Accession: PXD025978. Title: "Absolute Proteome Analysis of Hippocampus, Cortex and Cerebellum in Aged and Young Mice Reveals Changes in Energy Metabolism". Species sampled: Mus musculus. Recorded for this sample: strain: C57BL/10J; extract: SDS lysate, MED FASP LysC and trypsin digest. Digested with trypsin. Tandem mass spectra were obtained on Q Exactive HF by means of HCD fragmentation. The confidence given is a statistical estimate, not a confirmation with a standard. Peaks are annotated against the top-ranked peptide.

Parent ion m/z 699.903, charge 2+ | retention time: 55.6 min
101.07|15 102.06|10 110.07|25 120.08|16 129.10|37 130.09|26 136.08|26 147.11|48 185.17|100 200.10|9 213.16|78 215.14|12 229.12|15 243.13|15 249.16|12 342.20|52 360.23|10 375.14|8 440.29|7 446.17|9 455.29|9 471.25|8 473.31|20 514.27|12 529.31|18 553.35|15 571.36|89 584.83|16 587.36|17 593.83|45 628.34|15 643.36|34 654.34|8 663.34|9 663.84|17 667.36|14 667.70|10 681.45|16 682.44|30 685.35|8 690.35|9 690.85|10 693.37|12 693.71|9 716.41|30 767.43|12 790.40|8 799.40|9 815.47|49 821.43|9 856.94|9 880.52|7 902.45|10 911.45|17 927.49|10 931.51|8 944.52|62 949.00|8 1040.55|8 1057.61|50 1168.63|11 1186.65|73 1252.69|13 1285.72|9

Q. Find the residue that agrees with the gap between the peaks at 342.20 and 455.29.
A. A residue mass of 113.08, that of leucine or isoleucine (L/I), matches the observed gap of 113.09.

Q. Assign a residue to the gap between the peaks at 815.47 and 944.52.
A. Spacing 129.05 -> glutamate (E), residue mass 129.04.

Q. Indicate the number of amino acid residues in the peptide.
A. 12 amino acid residues.

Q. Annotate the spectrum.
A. y1 +K = 147.11; y5 = 587.36; y6 +E = 716.41; y7 +V = 815.47; y8 +E = 944.52; y9 +L = 1057.61; y9(2+) = 529.31; y10 +E = 1186.65; y10(2+) = 593.83; y11 +V = 1285.72; y11(2+) = 643.36; b2 +IV = 213.16; b3 +E = 342.20; b4 +L = 455.29; b11 = 1252.69; y1-18 = 129.10; y1-17 = 130.09; y8-17 = 927.49; y10-18 = 1168.63; y10-18(2+) = 584.83; a2 = 185.17; int EL-28 = 215.14; int VE = 229.12; int EL = 243.13; int VELE = 471.25; E immonium = 102.06

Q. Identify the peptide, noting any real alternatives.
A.
1) IVELEVENRGLK - confident, 99%

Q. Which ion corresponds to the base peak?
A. That peak, m/z 185.17, is a2: the first 2 residues (IV), charge 1+, minus CO.

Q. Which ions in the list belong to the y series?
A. y1, y5, y6, y7, y8, y9, y10 and y11.

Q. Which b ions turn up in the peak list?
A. b2, b3, b4 and b11.